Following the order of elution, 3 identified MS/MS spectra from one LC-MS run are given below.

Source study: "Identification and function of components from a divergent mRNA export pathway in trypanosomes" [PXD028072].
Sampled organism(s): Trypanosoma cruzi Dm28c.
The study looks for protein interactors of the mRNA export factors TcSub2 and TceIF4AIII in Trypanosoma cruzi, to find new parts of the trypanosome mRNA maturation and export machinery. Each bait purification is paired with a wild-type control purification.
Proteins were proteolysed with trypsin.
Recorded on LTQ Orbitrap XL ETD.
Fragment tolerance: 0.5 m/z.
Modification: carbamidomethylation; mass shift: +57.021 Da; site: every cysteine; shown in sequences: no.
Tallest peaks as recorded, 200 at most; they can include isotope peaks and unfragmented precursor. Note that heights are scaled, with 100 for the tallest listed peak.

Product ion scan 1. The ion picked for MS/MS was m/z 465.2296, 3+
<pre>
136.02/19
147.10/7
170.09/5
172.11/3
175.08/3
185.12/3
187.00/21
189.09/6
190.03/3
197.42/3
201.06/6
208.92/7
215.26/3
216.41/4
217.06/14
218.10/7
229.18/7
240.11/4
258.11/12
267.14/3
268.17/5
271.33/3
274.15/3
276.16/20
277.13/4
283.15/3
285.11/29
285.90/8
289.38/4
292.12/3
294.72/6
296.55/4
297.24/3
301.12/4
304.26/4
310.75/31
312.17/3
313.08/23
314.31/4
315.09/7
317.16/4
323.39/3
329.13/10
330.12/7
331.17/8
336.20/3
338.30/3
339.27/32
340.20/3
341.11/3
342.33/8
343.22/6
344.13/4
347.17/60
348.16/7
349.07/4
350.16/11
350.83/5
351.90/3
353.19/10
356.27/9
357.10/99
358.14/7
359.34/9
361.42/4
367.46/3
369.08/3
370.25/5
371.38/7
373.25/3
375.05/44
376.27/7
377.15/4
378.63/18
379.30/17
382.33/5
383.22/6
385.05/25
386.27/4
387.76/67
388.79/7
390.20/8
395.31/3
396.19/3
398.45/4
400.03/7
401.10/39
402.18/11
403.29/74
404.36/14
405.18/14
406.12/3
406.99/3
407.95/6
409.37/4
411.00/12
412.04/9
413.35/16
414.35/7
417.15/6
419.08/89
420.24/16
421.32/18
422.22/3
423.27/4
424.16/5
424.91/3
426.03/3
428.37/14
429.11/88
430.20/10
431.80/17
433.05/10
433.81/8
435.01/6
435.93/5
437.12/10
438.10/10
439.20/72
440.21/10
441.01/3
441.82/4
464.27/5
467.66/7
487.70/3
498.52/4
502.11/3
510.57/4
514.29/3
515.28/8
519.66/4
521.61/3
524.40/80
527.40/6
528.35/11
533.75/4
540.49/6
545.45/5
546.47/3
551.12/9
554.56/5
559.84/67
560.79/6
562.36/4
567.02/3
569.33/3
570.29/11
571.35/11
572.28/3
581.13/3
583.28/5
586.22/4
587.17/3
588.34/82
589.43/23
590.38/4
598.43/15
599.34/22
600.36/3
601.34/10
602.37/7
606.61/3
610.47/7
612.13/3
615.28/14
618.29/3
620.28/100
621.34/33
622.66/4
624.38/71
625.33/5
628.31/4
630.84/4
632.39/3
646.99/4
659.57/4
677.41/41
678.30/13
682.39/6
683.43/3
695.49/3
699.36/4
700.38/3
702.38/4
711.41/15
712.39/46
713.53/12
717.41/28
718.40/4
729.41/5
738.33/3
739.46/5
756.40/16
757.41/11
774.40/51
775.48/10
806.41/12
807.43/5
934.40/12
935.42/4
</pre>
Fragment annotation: y1 at 147.10, y2 at 276.16, y3 at 347.17, y5 at 588.34, y6 at 717.41, y6^2+ at 359.34, y7 at 774.40, y7^2+ at 387.76, b5 at 620.28, b5^2+ at 310.75, b6 at 677.41, b6^2+ at 339.27, b7 at 806.41, b8 at 934.40, b9^2+ at 524.40, b10^2+ at 559.84, b11^2+ at 624.38, y2-H2O at 258.11, y5-H2O at 570.29, y5-NH3 at 571.35, b4-H2O at 439.20, b9-H2O^2+ at 515.28, b11-H2O^2+ at 615.28, imm(Y) at 136.02, b4-H2O isotope at 440.21, y5-NH3 isotope at 572.28, y5 isotope at 589.43, b5 isotope at 621.34, b6 isotope at 678.30, y6 isotope at 718.40, y7 isotope at 775.48, b7 isotope at 807.43, b8 isotope at 935.42
Top candidate: HATFYGEQLAEK
Confidence: very high, 99%
Molecular formula: C63H92N16O20 | Calculated mass: 1392.6674 Da | Intensity explained: 40%

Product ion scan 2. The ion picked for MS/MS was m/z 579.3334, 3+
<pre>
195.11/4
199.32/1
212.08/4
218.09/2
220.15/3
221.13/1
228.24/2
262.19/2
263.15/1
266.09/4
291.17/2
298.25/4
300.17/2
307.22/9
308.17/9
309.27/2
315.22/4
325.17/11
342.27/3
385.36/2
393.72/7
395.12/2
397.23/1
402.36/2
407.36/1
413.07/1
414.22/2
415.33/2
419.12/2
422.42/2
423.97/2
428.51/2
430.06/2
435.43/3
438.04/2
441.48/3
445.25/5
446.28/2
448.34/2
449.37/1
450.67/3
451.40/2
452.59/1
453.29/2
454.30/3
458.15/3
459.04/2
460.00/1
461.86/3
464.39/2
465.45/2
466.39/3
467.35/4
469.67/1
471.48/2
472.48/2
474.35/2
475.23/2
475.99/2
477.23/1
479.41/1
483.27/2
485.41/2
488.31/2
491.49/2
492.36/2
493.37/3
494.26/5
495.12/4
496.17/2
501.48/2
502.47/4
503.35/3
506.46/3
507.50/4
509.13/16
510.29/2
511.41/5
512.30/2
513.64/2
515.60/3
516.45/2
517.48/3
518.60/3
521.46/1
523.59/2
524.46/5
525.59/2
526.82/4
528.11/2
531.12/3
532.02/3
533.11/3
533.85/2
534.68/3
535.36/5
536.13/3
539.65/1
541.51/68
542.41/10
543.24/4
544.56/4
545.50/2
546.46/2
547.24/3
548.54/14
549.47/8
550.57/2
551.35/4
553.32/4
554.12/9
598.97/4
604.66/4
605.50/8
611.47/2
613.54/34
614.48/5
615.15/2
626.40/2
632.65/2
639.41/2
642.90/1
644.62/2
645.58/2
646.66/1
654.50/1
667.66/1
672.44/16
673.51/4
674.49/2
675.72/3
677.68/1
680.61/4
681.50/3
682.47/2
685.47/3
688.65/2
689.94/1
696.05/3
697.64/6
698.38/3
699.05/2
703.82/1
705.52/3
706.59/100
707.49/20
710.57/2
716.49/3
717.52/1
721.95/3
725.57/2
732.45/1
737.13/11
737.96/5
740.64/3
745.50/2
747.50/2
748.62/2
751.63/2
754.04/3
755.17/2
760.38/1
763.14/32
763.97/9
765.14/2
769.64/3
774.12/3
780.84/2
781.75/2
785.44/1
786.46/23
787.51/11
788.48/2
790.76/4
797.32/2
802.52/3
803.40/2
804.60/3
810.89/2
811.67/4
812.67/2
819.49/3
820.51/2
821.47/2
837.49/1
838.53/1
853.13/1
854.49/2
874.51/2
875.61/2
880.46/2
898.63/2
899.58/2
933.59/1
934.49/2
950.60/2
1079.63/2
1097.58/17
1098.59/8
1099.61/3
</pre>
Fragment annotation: y2 at 218.09, y4 at 445.25, y6 at 672.44, y7 at 786.46, y10 at 1097.58, y11^2+ at 613.54, y12^2+ at 706.59, y13^2+ at 763.14, y13^3+ at 509.13, y14^3+ at 541.51, b2 at 212.08, b3 at 325.17, b5 at 639.41, b3-H2O at 307.22, y4 isotope at 446.28, y6 isotope at 673.51, y7 isotope at 787.51, y10 isotope at 1098.59
Top candidate: NPLWKPTINLNNLAK
Confidence: very high, 99%
Molecular formula: C80H130N22O21 | Calculated mass: 1734.9781 Da | Intensity explained: 42% | Taxon: Trypanosoma cruzi

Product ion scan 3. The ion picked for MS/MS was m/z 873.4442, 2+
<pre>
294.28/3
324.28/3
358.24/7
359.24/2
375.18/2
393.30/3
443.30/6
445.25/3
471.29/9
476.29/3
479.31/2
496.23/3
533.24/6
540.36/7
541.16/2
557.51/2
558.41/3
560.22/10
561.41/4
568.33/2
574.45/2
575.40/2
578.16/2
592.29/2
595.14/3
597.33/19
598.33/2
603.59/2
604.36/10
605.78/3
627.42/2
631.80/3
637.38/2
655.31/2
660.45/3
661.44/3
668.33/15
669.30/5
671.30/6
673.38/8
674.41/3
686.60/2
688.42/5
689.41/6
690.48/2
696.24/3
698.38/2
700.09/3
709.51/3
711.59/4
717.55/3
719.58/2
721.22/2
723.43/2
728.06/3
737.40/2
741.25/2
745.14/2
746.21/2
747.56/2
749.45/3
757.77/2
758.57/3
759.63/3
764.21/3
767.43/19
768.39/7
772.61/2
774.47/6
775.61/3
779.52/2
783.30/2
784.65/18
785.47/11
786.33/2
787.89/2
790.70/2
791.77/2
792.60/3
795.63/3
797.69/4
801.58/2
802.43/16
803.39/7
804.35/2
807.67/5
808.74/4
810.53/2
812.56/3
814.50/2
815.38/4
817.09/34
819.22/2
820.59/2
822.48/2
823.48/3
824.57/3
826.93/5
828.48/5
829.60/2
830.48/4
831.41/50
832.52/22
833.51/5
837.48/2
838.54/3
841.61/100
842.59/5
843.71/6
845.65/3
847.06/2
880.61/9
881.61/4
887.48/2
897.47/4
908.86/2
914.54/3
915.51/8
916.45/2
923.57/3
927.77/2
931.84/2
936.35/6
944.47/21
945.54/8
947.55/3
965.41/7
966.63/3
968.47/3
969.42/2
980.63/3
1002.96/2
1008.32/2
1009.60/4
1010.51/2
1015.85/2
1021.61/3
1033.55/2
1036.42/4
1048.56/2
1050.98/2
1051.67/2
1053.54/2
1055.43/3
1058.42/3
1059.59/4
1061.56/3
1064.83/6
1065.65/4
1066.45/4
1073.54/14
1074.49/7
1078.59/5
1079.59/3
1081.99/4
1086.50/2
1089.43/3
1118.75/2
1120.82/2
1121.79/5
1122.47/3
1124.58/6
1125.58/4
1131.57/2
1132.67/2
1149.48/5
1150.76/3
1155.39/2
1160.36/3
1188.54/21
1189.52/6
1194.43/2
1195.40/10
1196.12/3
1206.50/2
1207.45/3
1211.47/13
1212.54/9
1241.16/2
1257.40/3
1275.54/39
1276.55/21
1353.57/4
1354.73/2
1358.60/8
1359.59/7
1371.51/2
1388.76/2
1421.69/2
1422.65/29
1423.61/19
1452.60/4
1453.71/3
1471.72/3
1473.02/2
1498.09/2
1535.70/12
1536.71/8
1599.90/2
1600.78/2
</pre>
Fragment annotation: y3 at 393.30, y5 at 597.33, y6 at 668.33, y7 at 831.41, y8 at 944.47, y9 at 1073.54, y10 at 1188.54, y11 at 1275.54, y12 at 1422.65, y13 at 1535.70, y14^2+ at 817.09, b3 at 324.28, b4 at 471.29, b5 at 558.41, b6 at 673.38, b7 at 802.43, b8 at 915.51, b9 at 1078.59, b10 at 1149.48, b11 at 1206.50, b12 at 1353.57, b6-H2O at 655.31, b8-H2O at 897.47, a4 at 443.30, y5 isotope at 598.33, y6 isotope at 669.30, b6 isotope at 674.41, b7 isotope at 803.39, y7 isotope at 832.52, b8 isotope at 916.45, y8 isotope at 945.54, y9 isotope at 1074.49, b9 isotope at 1079.59, y10 isotope at 1189.52, y11 isotope at 1276.55, b12 isotope at 1354.73, y12 isotope at 1423.61, y13 isotope at 1536.71
Top candidate: LPLFSDEIYAGM(+15.99)VFK
Confidence: very high, 99%
Molecular formula: C83H124N16O23S | Calculated mass: 1744.8746 Da | Intensity explained: 40%